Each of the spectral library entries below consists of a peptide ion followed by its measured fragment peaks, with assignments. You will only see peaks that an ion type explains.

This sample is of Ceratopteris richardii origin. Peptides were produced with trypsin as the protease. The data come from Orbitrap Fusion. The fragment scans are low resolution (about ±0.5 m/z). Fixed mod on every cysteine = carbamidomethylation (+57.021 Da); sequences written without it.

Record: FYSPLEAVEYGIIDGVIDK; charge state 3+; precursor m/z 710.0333
375.17 20 y3
398.17 22 b3
531.27 41 y5
547.01 18 y10²⁺
611.49 17 y11²⁺
628.90 27 b11²⁺
646.22 72 y6
660.96 43 y12²⁺
685.33 45 b12²⁺
696.46 21 y13²⁺
759.41 55 y7
760.42 34 y7+i
790.44 23 b14-H2O²⁺ or b7-H2O
808.34 35 b7
872.63 20 y8
877.55 100 b16²⁺
907.49 45 b8
908.45 29 b8+i
909.67 39 y17²⁺
929.51 54 y9
930.51 16 y9+i
933.97 22 b17²⁺
1036.55 38 b9
1037.54 24 b9+i
1199.47 18 b10
1256.61 37 b11
1257.59 16 b11+i
1369.72 35 b12
How sure: 99%

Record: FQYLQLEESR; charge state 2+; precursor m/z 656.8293
276.15 24 b2
391.26 12 y3
439.26 15 b3
519.41 12 y8²⁺
520.27 23 y4
552.39 16 b4
583.51 13 y9²⁺
633.33 25 y5
648.01 80 precursor-H2O²⁺
761.39 28 y6
793.36 12 b6
874.48 30 y7
875.36 14 y7+i
1037.50 100 y8
1038.47 37 y8+i
1051.43 9 b8
How sure: 99%